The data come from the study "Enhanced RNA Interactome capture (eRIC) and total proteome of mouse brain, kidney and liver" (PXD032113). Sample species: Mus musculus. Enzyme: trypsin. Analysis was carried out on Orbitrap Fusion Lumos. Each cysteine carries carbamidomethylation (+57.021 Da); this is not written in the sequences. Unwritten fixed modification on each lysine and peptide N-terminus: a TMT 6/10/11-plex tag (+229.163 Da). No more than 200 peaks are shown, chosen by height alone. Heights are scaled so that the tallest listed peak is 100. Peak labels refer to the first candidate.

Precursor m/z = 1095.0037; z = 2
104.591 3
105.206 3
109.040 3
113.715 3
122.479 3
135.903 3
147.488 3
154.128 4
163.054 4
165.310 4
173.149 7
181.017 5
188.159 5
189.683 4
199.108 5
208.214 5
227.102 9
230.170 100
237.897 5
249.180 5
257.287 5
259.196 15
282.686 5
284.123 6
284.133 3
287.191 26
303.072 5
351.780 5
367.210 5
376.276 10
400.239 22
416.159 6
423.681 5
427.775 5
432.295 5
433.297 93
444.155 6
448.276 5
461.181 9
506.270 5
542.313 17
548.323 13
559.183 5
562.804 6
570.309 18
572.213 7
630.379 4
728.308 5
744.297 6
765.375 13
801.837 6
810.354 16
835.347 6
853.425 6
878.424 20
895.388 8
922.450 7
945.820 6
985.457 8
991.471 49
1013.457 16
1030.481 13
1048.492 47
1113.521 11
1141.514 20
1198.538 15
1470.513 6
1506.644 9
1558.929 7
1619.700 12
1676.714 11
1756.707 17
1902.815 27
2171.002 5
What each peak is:
ion	m/z
y1 +K	376.28
y2 +G	433.30
y3 +D	548.32
y5 +GC	765.38
y6 +P[+15.9949]	878.42
y7 +P[+15.9949]	991.47
y8 +G	1048.49
y12	1506.64
y13 +P[+15.9949]	1619.70
y13^2+	810.35
y14 +G	1676.71
y15^2+ +P[+15.9949]	895.39
y16 +P[+15.9949]	1902.82
b1 +G	287.19
b2 +P[+15.9949]	400.24
b4 +P[+15.9949]G	570.31
b7 +P[+15.9949]P[+15.9949]G	853.43
b8 +C	1013.46
b9 +Q	1141.51
b10 +G	1198.54
b15	1756.71
y8-H2O	1030.48
y13-NH3^2+	801.84
a1	259.20
a4	542.31
a8	985.46
a9	1113.52
P[+15.9949]P[+15.9949]-CO internal	199.11
P[+15.9949]P[+15.9949] internal	227.10
P[+15.9949]P[+15.9949]G internal	284.12
P[+15.9949]P[+15.9949]GC internal	444.16
P[+15.9949]P[+15.9949]GCD internal	559.18
P[+15.9949]P[+15.9949]GCQ internal	572.21
tag ion	230.17
Suggested sequence: GP[+15.9949]P[+15.9949]GP[+15.9949]P[+15.9949]GCQGP[+15.9949]P[+15.9949]GCDGK
Reliability: medium, 75%
Precursor neutral mass: 2187.993 Da